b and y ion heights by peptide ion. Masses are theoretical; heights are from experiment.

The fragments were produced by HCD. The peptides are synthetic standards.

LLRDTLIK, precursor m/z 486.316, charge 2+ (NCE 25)
858.541	1% <y7+>
825.519	100% <b7+>
745.457	3% <y6+>
712.435	84% <b6+>
599.351	9% <b5+>
589.356	2% <y5+>
498.303	30% <b4+>
474.329	26% <y4+>
429.774	3% <y7++>
413.263	2% <b7++>
383.277	2% <b3+>
373.281	1% <y3+>
373.232	2% <y6++>
356.721	7% <b6++>
300.179	1% <b5++>
260.197	27% <y2+>
227.175	4% <b2+>
147.113	81% <y1+>

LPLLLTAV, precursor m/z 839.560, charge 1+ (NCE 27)
726.476	6% <y7+>
722.481	21% <b7+>
651.444	25% <b6+>
629.423	1% <y6+>
550.396	50% <b5+>
516.339	5% <y5+>
437.312	100% <b4+>
403.255	3% <y4+>
324.228	72% <b3+>
290.171	5% <y3+>
211.144	19% <b2+>
189.123	1% <y2+>
118.086	1% <y1+>

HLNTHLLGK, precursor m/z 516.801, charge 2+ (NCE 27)
895.536	43% <y8+>
829.468	33% <b7+>
782.452	100% <y7+>
716.384	31% <b6+>
668.409	9% <y6+>
603.300	18% <b5+>
443.748	17% <b8++>
430.302	16% <y4+>
415.238	22% <b7++>
358.696	38% <b6++>
317.218	39% <y3+>
302.154	5% <b5++>
251.150	71% <b2+>
204.134	52% <y2+>
147.113	33% <y1+>